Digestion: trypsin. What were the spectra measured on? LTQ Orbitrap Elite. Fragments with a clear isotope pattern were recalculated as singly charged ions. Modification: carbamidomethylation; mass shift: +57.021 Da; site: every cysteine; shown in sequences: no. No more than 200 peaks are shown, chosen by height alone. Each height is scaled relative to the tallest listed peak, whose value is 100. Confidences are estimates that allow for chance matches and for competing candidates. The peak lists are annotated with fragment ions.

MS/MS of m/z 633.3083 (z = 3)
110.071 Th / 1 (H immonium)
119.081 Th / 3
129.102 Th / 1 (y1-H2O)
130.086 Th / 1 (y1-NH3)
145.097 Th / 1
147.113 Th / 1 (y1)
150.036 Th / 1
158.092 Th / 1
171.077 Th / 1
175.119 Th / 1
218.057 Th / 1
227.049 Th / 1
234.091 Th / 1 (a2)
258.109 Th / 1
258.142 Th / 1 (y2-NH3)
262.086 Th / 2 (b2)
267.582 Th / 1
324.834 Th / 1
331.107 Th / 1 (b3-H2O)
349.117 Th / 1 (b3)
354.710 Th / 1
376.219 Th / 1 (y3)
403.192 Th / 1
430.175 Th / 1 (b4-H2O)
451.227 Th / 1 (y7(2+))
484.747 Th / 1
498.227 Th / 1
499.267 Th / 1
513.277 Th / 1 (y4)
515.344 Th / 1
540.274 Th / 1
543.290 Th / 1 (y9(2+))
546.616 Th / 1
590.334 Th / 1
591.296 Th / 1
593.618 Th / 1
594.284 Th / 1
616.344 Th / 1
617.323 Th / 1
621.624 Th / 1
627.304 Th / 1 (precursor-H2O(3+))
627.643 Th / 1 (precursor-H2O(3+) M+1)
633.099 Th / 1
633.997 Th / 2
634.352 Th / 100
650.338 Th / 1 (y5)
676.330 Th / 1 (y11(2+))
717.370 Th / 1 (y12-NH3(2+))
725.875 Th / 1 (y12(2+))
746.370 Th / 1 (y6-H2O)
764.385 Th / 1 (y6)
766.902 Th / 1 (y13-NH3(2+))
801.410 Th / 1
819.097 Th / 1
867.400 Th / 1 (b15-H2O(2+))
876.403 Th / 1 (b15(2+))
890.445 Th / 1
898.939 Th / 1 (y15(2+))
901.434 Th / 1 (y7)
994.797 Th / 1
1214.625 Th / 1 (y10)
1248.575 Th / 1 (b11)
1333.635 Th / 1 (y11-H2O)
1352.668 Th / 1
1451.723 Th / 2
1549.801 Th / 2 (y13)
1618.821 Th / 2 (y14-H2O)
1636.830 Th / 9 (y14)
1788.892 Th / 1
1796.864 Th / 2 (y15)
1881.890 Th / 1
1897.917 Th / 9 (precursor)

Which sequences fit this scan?
1. TCSVVHEALHNHHTQK (confidence 0.99)

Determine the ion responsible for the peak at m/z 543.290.
The peak at m/z 543.290 is assigned to y9(2+), which represents the last 9 residues (ALHNHHTQK), charge 2+.